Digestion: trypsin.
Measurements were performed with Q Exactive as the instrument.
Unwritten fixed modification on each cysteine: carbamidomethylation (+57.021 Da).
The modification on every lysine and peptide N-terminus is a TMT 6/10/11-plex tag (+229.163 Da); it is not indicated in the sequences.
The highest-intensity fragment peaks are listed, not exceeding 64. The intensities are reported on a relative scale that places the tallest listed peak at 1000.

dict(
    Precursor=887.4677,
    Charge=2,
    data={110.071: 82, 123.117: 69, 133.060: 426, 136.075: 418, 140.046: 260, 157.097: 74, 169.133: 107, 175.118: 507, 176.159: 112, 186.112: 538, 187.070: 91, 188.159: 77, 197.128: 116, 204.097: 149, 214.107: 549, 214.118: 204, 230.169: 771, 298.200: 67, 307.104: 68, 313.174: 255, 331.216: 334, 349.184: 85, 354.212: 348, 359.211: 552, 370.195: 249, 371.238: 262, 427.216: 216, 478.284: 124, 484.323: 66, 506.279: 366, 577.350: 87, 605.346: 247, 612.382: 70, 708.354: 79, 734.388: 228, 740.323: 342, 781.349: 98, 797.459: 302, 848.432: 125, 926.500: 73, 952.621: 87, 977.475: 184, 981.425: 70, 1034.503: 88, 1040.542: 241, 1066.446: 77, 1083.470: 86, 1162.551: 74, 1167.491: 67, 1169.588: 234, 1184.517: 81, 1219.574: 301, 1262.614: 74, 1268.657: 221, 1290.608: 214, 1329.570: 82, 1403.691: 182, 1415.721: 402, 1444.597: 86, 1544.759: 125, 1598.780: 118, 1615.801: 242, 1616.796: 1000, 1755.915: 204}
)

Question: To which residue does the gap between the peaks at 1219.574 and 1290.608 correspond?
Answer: Taking the difference yields 71.034, in agreement with alanine (A), residue mass 71.037.

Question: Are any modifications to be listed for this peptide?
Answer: No, there is none to report.

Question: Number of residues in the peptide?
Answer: A total of 14 residues.

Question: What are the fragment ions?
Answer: 175.118 y(1) +R, 371.238 y(3) +PV, 484.323 y(4) +L, 612.382 y(6) +GA, 797.459 y(8) +GQ, 926.500 y(9) +E, 1040.542 y(10) +N, 1169.588 y(11) +E, 1268.657 y(12) +V, 1415.721 y(13) +F, 359.211 b(1) +E, 506.279 b(2) +F, 605.346 b(3) +V, 734.388 b(4) +E, 848.432 b(5) +N, 977.475 b(6) +E, 1034.503 b(7) +G, 1162.551 b(8) +Q, 1219.574 b(9) +G, 1290.608 b(10) +A, 1403.691 b(11) +L, 354.212 y(3)-NH3, 331.216 a(1), 478.284 a(2), 577.350 a(3), 1262.614 a(10), 169.133 PV-CO internal, 187.070 EG internal, 197.128 PV internal, 230.169 whole tag

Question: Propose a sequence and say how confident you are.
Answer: EFVENEGQGALPVR
Conf.: 99%

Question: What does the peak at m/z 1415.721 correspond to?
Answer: m/z 1415.721 is y(13): the last 13 residues (FVENEGQGALPVR), charge 1+.